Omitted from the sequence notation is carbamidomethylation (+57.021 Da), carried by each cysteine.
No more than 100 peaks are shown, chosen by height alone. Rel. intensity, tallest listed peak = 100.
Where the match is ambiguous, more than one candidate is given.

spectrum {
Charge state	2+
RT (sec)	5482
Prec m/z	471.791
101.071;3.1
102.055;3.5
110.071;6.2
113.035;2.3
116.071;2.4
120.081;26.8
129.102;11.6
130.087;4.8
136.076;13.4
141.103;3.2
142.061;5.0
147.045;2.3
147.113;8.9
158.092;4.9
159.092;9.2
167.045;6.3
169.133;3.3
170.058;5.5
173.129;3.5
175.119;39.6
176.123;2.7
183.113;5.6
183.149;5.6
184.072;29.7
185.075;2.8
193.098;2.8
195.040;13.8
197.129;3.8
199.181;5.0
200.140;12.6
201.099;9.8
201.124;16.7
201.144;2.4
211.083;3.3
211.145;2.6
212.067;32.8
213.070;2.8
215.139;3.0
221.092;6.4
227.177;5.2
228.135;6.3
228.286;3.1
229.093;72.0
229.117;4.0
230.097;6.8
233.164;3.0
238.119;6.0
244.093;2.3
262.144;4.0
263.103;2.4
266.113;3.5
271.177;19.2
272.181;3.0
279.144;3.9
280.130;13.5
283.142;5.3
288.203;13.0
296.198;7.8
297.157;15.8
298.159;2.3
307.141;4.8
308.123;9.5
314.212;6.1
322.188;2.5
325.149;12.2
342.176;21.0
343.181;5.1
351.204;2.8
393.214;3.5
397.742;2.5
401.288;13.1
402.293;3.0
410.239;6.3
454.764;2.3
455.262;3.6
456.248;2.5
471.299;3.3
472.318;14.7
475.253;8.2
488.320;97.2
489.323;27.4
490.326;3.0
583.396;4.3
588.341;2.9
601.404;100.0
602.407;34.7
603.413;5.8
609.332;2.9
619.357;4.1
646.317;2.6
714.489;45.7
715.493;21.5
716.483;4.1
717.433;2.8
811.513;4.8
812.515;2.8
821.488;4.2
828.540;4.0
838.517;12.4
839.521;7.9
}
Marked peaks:
- 175.12: y1
- 288.20: y2
- 401.29: y3
- 488.32: y4
- 601.40: y5
- 714.49: y6
- 229.09: b2
- 342.18: b3
- 455.26: b4
- 158.09: y1-NH3
- 271.18: y2-NH3
- 583.40: y5-H2O
- 211.08: b2-H2O
- 212.07: b2-NH3
- 325.15: b3-NH3
- 201.10: a2
- 173.13: int. LS-CO
- 183.11: int. LS-H2O
- 199.18: int. LL-CO
- 200.14: int. NL-CO
- 201.12: int. LS
- 227.18: int. LL
- 228.14: int. NL
- 176.12: y1 13C
- 201.14: int. NL-CO 13C
- 213.07: b2-NH3 13C
- 230.10: b2 13C
- 272.18: y2-NH3 13C
- 343.18: b3 13C
- 402.29: y3 13C
- 489.32: y4 13C
- 490.33: y4 13C2
- 602.41: y5 13C
- 603.41: y5 13C2
- 715.49: y6 13C
Suggested sequence: NNLLSIIR (confidence 99%)
PTMs: none; Chemical formula: C41H75N13O12; Calculated monoisotopic mass: 941.5658 Da; Cleavages seen: 6 of 7; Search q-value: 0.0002; Taxon: Bombyx mori; Measured neutral mass: 941.567 Da

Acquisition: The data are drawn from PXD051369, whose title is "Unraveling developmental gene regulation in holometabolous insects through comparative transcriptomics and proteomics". The sample comes from Bombyx mori. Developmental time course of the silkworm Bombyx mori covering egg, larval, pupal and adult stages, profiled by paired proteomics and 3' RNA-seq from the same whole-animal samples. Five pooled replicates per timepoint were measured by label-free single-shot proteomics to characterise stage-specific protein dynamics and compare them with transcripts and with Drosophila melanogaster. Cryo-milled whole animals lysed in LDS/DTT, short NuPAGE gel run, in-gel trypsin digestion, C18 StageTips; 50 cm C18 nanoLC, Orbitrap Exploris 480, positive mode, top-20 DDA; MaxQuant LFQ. The sample: material: whole animal; time: egg, freshly laid (white); stage: egg. Digestion enzyme: trypsin. Peptides were fragmented with HCD and the spectra were recorded on Orbitrap Exploris 480.